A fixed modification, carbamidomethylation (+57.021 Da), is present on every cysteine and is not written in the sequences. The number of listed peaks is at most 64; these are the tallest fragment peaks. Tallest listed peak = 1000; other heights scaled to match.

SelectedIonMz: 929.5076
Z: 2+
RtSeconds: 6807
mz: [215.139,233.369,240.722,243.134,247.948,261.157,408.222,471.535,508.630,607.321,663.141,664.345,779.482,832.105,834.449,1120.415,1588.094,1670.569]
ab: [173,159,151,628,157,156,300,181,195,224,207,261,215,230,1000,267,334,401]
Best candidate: ELLLEAQNLGLGAQFGGK
Conf.: probable
PTMs: none | Calculated mass: 1856.9996 Da | Backbone bonds with an ion: 6 of 17 | Residues the ladder does not order: E1-L2, L3-L9, G10-L11, A13-Q14, G16-K18
Explained peaks: {"y9": 834.45, "b2": 243.13, "y4": 408.22, "y7": 664.35, "y6": 607.32, "a2": 215.14, "y3": 261.16}

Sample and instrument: The material is from Salmonella enterica subsp. enterica serovar Typhimurium str. 14028S. Conditions of this sample: strain: 14028s (NCTC 12023); genotype: wild type; material: whole cell lysate; treatment: growth temperature 20 °C; medium: LB medium. Proteins were proteolysed with trypsin. Tandem mass spectra were obtained on Q Exactive.